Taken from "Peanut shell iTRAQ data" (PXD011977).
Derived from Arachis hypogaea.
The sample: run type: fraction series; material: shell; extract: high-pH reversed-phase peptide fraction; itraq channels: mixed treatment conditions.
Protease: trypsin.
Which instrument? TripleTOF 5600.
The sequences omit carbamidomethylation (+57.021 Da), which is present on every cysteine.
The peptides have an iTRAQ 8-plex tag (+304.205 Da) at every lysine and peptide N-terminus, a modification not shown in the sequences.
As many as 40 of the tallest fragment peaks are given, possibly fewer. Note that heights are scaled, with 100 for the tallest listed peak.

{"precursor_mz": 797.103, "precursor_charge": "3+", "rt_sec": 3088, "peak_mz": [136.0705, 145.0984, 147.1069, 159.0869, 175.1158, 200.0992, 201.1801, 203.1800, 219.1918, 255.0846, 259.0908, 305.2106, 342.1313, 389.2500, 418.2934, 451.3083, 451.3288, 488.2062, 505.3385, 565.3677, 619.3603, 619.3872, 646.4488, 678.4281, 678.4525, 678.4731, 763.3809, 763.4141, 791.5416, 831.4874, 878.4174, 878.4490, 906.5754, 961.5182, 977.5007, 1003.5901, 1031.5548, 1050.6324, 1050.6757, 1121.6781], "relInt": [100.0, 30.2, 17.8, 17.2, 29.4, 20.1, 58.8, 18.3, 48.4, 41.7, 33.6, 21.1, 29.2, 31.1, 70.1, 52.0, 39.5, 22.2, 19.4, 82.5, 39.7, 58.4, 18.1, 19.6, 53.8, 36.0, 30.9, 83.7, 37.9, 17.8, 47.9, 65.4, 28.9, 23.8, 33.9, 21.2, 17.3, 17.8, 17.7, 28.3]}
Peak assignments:
175.1158 → y1+
389.2500 → y3+
763.3809 → y7+
878.4174 → y8+
977.5007 → y9+
418.2934 → b1+
565.3677 → b2+
678.4525 → b3+
791.5416 → b4+
906.5754 → b5+
1050.6324 → b7+
What it could be:
#1 LFLLDSGAQYVDGTTDITR, 99%
Modified residues: only the fixed ones
Theoretical neutral mass: 2388.2480 Da
Neutral mass: 2388.287 Da
Residues whose order the peaks leave open: S6-G7, A8-Y10, G13-D16, I17-T18